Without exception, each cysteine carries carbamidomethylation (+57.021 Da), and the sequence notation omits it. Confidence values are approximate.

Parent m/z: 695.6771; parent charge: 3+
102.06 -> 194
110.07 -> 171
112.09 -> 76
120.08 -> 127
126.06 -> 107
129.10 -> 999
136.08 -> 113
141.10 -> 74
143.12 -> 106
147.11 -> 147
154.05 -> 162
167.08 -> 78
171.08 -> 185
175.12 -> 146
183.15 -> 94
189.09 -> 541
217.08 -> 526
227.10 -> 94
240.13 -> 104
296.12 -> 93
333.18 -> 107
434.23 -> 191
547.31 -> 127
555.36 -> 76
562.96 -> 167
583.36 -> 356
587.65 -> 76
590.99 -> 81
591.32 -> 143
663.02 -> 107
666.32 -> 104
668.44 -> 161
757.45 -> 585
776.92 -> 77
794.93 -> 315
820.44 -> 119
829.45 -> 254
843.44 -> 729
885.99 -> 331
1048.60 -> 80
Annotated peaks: {"147.11": "y1", "333.18": "y3", "434.23": "y4", "547.31": "y5", "757.45": "y7", "1048.60": "y9", "794.93": "y14^2+", "217.08": "b2", "129.10": "y1-H2O", "829.45": "y15-H3PO4^2+", "885.99": "y16-H3PO4^2+", "189.09": "a2", "663.02": "parent-H3PO4^3+", "227.10": "PE internal", "102.06": "imm E", "136.08": "imm Y"}
Candidate sequences:
#1 SEIS(ph)PEGEKYKPLITGEK [0.99]
Mods: phosphorylation on S4
Formula: C89H146N21O34P
Calculated monoisotopic mass: 2084.0079 Da
Mass error: +0.8 ppm
Source protein: Serine/threonine-protein kinase Nek1 (NEK1, Q96PY6)
Position in protein: 834-851
Residues whose order the peaks leave open: S1-E2, I3-S4, P5-K9, Y10-K11, P12-L13, G16-E17

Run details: Sample origin: Homo sapiens. Sample details: material: cultured cells (cell line). Spectra were acquired on Q Exactive HF.